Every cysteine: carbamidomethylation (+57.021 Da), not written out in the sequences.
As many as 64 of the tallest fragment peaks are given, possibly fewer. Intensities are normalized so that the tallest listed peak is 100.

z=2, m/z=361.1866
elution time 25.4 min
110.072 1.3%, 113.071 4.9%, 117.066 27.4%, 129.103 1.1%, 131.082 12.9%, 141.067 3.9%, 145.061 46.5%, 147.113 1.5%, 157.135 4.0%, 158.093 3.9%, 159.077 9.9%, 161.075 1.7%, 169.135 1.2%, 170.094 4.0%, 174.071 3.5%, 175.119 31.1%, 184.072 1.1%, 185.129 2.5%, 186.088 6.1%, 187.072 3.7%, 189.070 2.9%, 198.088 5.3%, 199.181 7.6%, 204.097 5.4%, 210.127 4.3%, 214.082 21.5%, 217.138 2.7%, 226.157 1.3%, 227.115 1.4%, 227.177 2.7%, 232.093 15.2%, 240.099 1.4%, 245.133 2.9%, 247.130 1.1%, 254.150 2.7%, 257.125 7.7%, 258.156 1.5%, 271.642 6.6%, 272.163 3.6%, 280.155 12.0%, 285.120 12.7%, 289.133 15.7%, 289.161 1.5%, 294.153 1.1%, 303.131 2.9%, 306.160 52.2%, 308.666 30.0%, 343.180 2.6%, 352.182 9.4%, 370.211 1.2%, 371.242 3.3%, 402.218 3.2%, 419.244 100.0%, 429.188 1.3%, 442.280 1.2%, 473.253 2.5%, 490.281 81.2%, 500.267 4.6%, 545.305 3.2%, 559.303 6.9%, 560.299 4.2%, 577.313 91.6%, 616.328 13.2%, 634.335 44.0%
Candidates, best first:
#1 SGSAIMR (confidence 0.99)
Modified residues: none
Formula: C28H52N10O10S
Theoretical neutral mass: 720.3589 Da
Measured neutral mass: 720.359 Da
Order taken from the database: none
Peak identities: 175.119 [y1 +R] | 306.160 [y2 +M] | 419.244 [y3 +I] | 490.281 [y4 +A] | 577.313 [y5 +S] | 289.161 [y5^2] | 634.335 [y6 +G] | 145.061 [b2 +SG] | 232.093 [b3 +S] | 303.131 [b4 +A] | 158.093 [y1-NH3] | 289.133 [y2-NH3] | 402.218 [y3-NH3] | 473.253 [y4-NH3] | 559.303 [y5-H2O] | 280.155 [y5-H2O^2] | 616.328 [y6-H2O] | 308.666 [y6-H2O^2] | 214.082 [b3-H2O] | 285.120 [b4-H2O] | 117.066 [a2] | 204.097 [a3] | 352.182 [precursor-H2O^2] | 131.082 [int SA-CO] | 141.067 [int SA-H2O] | 157.135 [int AI-CO] | 159.077 [int SA] | 185.129 [int AI] | 217.138 [int IM-CO] | 245.133 [int IM] | 254.150 [int SAI-H2O] | 272.163 [int SAI]

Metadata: Sample species: Homo sapiens. Fragmentation = HCD.